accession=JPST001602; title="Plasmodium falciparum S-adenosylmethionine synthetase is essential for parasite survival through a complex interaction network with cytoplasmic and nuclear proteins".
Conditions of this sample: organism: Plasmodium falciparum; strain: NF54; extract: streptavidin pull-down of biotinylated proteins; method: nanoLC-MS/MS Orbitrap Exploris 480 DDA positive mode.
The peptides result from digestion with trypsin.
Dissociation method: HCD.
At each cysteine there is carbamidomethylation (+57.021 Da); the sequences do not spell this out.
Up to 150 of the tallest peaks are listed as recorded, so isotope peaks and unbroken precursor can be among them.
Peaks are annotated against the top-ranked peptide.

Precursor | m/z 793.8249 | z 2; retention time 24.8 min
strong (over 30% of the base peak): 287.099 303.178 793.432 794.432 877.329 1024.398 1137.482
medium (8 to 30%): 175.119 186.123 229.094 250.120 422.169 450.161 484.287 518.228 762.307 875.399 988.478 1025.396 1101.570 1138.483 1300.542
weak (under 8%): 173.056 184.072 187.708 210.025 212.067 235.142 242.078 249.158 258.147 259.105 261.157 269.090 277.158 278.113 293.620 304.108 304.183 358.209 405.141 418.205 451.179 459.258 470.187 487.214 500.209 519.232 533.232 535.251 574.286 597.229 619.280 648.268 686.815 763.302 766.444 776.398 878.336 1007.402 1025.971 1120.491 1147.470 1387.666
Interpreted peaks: 173.056 b2, 175.119 y1, 249.158 int YL-CO, 250.120 int NY-CO, 259.105 a3, 269.090 b3-H2O, 277.158 int YL, 278.113 int NY, 287.099 b3, 303.178 y2, 304.183 y2 M+1, 418.205 y3, 422.169 a4, 450.161 b4, 533.232 y4, 762.307 y6, 877.329 y7, 878.336 y7 M+1, 1024.398 y8, 1025.396 y8 M+1, 1137.482 y9, 1138.483 y9 M+1, 1300.542 y10
Peptide: DGNYLFDNDDDQR
Reliability: 0.99
Could also be: none close
Theoretical neutral mass: 1585.6281 Da; Precursor mass error: +4.5 ppm; Bond coverage: 10 of 12; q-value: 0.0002; Observed mass: 1585.635 Da